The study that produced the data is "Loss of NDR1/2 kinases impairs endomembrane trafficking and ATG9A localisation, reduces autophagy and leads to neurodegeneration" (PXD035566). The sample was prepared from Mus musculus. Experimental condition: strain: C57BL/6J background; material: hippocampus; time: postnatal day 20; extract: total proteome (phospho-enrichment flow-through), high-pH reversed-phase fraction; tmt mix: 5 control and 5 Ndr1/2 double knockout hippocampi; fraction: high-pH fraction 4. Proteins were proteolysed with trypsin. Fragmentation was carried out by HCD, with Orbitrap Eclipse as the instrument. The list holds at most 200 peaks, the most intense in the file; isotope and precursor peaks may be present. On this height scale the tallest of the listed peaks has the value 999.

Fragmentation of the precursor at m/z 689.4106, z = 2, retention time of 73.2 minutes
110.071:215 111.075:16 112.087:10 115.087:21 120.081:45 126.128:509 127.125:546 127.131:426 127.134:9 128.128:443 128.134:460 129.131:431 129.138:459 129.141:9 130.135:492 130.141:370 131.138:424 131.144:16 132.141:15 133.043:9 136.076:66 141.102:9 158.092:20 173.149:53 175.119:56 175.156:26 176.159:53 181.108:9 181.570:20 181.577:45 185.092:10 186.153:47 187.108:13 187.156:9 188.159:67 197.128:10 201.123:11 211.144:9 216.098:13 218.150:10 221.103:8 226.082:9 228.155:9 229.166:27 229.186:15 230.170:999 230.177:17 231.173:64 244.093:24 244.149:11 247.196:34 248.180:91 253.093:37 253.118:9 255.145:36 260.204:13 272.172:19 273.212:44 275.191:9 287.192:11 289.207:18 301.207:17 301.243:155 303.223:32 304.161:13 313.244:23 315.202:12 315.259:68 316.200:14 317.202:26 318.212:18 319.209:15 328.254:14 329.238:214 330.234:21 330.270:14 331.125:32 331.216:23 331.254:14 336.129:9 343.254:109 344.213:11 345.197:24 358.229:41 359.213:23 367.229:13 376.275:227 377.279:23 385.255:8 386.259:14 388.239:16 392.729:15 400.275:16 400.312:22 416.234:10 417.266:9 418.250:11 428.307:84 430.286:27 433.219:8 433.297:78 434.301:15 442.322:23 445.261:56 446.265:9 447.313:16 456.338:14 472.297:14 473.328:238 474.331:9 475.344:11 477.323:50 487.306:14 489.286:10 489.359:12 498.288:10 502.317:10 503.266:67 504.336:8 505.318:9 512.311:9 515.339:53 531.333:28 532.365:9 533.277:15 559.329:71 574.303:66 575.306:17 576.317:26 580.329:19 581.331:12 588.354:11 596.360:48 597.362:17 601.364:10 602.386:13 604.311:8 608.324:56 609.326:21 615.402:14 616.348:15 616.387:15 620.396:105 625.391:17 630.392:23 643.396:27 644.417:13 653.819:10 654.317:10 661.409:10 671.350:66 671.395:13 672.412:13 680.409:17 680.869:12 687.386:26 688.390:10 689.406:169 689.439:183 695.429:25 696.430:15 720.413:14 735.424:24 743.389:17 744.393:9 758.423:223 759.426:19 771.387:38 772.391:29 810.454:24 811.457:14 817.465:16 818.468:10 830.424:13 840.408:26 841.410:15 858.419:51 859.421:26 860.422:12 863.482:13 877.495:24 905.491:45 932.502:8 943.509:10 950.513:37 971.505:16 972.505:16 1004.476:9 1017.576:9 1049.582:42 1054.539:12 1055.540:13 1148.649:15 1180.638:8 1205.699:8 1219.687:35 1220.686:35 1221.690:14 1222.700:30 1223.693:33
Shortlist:
1. (+229.16)-VVSQDFPK(+229.16): 99%
Mods: a TMT 6/10/11-plex tag on the N-terminus and a TMT 6/10/11-plex tag on K8
Formula: C58[13C]8H106N12[15N]2O17
Monoisotopic mass: 1376.8069 Da
Explained intensity: 66%
Bonds covered: 7 of 7
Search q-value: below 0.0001
Protein match: Glutamate receptor 1 (Gria1, P23818)
Organism: Mus musculus
Neutral mass: 1376.807 Da
Stretches of unproven order: none
Ions assigned: 120.081 imm F, 126.128 reporter ion, 127.125 reporter ion, 127.131 reporter ion, 127.134 reporter ion, 128.128 reporter ion, 128.134 reporter ion, 129.131 reporter ion, 129.138 reporter ion, 129.141 reporter ion, 130.135 reporter ion, 130.141 reporter ion, 131.138 reporter ion, 131.144 reporter ion, 132.141 reporter ion+i, 230.170 intact tag, 231.173 intact tag+i, 301.243 a1, 329.238 b1, 331.125 internal-SQD, 359.213 y4-H2O(2+), 376.275 y1, 377.279 y1+i, 400.312 a2, 428.307 b2, 473.328 y2, 474.331 y2+i, 515.339 b3, 602.386 y3-H2O, 615.402 a4, 620.396 y3, 625.391 b4-H2O, 643.396 b4, 680.409 parent-H2O(2+), 689.406 parent(2+), 735.424 y4, 758.423 b5, 759.426 b5+i, 863.482 y5, 877.495 a6, 905.491 b6, 932.502 y6-H2O, 950.513 y6, 1049.582 y7